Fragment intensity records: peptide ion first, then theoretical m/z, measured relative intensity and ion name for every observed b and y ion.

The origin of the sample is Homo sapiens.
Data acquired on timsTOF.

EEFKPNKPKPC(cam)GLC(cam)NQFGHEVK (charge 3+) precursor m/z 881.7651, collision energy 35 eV
246.181 : 80 [y2] | 569.304 : 70 [y5] | 964.461 : 100 [b16++] | 1006.993 : 66 [y17++] | 1055.520 : 43 [y18++] | 1199.557 : 23 [b20++] | 1525.783 : 42 [b13]

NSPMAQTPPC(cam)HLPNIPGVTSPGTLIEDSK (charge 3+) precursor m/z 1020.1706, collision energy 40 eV
430.175 : 39 [b4] | 480.256 : 37 [y9++] | 501.213 : 45 [b5] | 611.261 : 32 [b11++] | 629.271 : 57 [b6] | 700.867 : 16 [y14++] | 704.383 : 30 [y6] | 730.319 : 24 [b7] | 757.409 : 52 [y15++] | 773.350 : 40 [b14++]
829.893 : 43 [b15++] | 862.957 : 36 [y17++] | 878.419 : 56 [b16++] | 924.424 : 63 [b9] | 959.504 : 100 [y9] | 1006.988 : 30 [b19++] | 1046.536 : 57 [y10] | 1050.504 : 24 [b20++] | 1147.584 : 39 [y11] | 1165.096 : 35 [y22++]
1178.065 : 43 [b23++] | 1215.620 : 57 [y23++] | 1246.652 : 33 [y12] | 1291.149 : 36 [b25++] | 1303.674 : 13 [y13] | 1315.168 : 34 [y25++] | 1400.727 : 46 [y14] | 1545.694 : 67 [b14]

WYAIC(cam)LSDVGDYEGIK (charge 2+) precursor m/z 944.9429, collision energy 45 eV
350.150 : 73 [b2] | 421.187 : 61 [b3] | 534.271 : 90 [b4] | 609.324 : 11 [y5] | 694.302 : 66 [b5] | 724.351 : 80 [y6] | 781.373 : 53 [y7] | 807.386 : 49 [b6] | 880.441 : 52 [y8] | 995.468 : 27 [y9]
1082.500 : 100 [y10] | 1195.584 : 11 [y11] | 1355.615 : 29 [y12] | 1468.699 : 63 [y13]

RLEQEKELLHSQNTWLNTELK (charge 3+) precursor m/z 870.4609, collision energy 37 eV
270.192 : 87 [b2] | 604.330 : 37 [y5] | 638.854 : 100 [b10++] | 682.370 : 100 [b11++] | 803.421 : 61 [b13++] | 903.493 : 64 [y7] | 913.476 : 40 [b7] | 1003.526 : 63 [b16++] | 1004.541 : 37 [y8] | 1060.548 : 51 [b17++]
1139.642 : 35 [b9] | 1175.593 : 50 [b19++]

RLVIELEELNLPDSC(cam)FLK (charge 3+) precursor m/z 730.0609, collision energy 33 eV
433.707 : 45 [y7++] | 482.345 : 51 [b4] | 490.250 : 41 [y8++] | 491.782 : 100 [b8++] | 548.324 : 46 [b9++] | 605.346 : 48 [b10++] | 611.388 : 41 [b5] | 654.328 : 52 [y5] | 661.888 : 51 [b11++] | 724.472 : 45 [b6]
769.355 : 42 [y6] | 811.443 : 50 [b14++] | 853.514 : 24 [b7] | 866.408 : 69 [y7] | 979.492 : 38 [y8] | 982.557 : 16 [b8] | 1093.535 : 62 [y9] | 1209.684 : 43 [b10]

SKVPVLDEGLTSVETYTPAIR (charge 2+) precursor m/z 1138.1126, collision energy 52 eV
456.293 : 55 [y4] | 557.341 : 37 [y5] | 624.408 : 51 [b6] | 720.404 : 100 [y6] | 739.435 : 43 [b7] | 1139.631 : 76 [b11]

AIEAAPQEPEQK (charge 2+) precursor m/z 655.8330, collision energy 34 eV
314.171 : 56 [b3] | 385.208 : 34 [b4] | 404.214 : 35 [y3] | 456.245 : 45 [b5] | 501.267 : 17 [y4] | 630.309 : 10 [y5] | 758.368 : 44 [y6] | 810.399 : 21 [b8] | 855.421 : 100 [y7] | 926.458 : 31 [y8]
997.495 : 25 [y9] | 1126.537 : 4 [y10]

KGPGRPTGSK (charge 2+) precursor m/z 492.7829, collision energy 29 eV
291.166 : 19 [y3] | 392.214 : 22 [y4] | 489.267 : 17 [y5] | 496.299 : 14 [b5] | 593.352 : 2 [b6] | 645.368 : 16 [y6] | 694.399 : 11 [b7] | 702.389 : 19 [y7] | 751.421 : 14 [b8] | 799.442 : 62 [y8]
838.453 : 47 [b9] | 856.464 : 100 [y9]

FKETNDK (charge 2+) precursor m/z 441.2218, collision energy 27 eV
276.171 : 43 [b2] | 376.183 : 100 [y3] | 405.213 : 38 [b3] | 477.230 : 66 [y4] | 506.261 : 32 [b4] | 606.273 : 49 [y5] | 620.304 : 46 [b5] | 734.368 : 41 [y6]

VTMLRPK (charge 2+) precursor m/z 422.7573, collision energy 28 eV
400.267 : 69 [y3] | 513.351 : 58 [y4] | 601.349 : 11 [b5] | 644.391 : 100 [y5] | 745.439 : 92 [y6]

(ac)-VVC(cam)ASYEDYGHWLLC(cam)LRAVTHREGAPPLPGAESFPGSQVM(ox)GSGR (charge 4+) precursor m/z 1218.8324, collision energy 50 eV
722.318 : 64 [b6] | 894.410 : 85 [y9] | 1219.088 : 100 [y24++] | 1429.679 : 98 [b23++]

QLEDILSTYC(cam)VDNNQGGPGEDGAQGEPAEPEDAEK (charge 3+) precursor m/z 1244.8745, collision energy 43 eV
486.219 : 78 [b4] | 493.227 : 75 [y9++] | 599.304 : 47 [b5] | 650.289 : 56 [y12++] | 688.315 : 87 [y6] | 712.388 : 70 [b6] | 799.420 : 55 [b7] | 817.357 : 100 [y7] | 900.467 : 66 [b8] | 913.390 : 84 [y18++]
941.901 : 93 [y19++] | 970.411 : 84 [y20++] | 985.447 : 82 [y9] | 1063.531 : 23 [b9] | 1091.462 : 49 [y22++] | 1114.490 : 33 [y10] | 1171.511 : 68 [y11] | 1205.997 : 87 [y24++] | 1255.531 : 24 [y25++] | 1299.570 : 53 [y12]
1322.630 : 59 [b11] | 1335.547 : 72 [y26++] | 1370.607 : 14 [y13] | 1417.078 : 81 [y27++] | 1437.657 : 58 [b12]